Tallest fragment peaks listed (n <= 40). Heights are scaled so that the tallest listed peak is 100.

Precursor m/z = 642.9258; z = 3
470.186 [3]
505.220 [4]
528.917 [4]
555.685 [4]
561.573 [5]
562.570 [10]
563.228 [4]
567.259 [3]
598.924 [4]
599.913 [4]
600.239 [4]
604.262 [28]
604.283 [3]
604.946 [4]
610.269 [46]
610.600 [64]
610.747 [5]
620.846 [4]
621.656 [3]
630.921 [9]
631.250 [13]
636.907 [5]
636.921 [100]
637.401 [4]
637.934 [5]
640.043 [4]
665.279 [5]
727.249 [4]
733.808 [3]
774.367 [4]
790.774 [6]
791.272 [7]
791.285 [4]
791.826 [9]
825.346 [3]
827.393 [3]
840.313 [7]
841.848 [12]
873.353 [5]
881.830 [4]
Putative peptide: EDTDHEEKAS[+79.9663]NEDVTK [medium] / EDTDHEEKASNEDVT[+79.9663]K [very low]
The site of the modification is ambiguous.
Protein: PC4 and SFRS1-interacting protein (PSIP1, O75475)
Protein's organism: Homo sapiens
Observed mass: 1925.756 Da
Identified fragments, assuming the first: 665.279 y11^2 | 733.808 y12^2 | 841.848 y14^2 | 599.913 y15^3 | 727.249 b6 | 790.774 b13^2 | 840.313 b14^2 | 774.367 y7-98 | 881.830 b15-18^2 | 610.269 p-98^3 | 636.921 p-18^3 | 610.600 p-98^3 isotope | 791.272 b13^2 isotope

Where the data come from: Species of origin: Homo sapiens. The sample: strain: HEK293T; material: cell lysate; extract: TiO2 phosphopeptide enrichment. The proteins were cleaved with trypsin.